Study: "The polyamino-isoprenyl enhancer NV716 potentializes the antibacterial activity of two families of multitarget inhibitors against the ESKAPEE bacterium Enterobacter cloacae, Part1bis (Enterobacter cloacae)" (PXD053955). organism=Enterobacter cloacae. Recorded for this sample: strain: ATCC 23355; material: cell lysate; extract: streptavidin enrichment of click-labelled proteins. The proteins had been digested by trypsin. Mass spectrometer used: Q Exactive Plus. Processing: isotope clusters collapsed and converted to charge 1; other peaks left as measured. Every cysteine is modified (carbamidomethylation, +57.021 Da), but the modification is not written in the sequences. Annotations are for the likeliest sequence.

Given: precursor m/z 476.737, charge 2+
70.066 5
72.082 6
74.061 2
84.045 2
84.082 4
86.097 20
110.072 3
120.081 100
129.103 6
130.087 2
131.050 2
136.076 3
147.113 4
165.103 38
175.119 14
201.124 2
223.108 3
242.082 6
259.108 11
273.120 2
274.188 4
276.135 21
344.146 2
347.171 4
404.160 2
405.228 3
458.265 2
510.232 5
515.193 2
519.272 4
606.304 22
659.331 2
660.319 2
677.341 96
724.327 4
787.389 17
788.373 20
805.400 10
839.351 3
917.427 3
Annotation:
m/z 72.08: imm(V)
m/z 84.05: imm(Q-17)
m/z 120.08: imm(F)
m/z 175.12: y1
m/z 259.11: b2-17
m/z 273.12: internal-ASN
m/z 274.19: y2
m/z 276.14: b2
m/z 347.17: b3
m/z 404.16: internal-ASNM
m/z 405.23: y3
m/z 519.27: y4
m/z 606.30: y5
m/z 659.33: y6-18
m/z 660.32: y6-17
m/z 677.34: y6
m/z 787.39: y7-18
m/z 788.37: y7-17
m/z 805.40: y7
Candidates, best first:
  FQASNMVR (firm, 99%)
Modified residues: none
Theoretical neutral mass: 951.4596 Da
Bond coverage: 7 of 7
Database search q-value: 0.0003
Neutral mass: 951.459 Da
Stretches of unproven order: none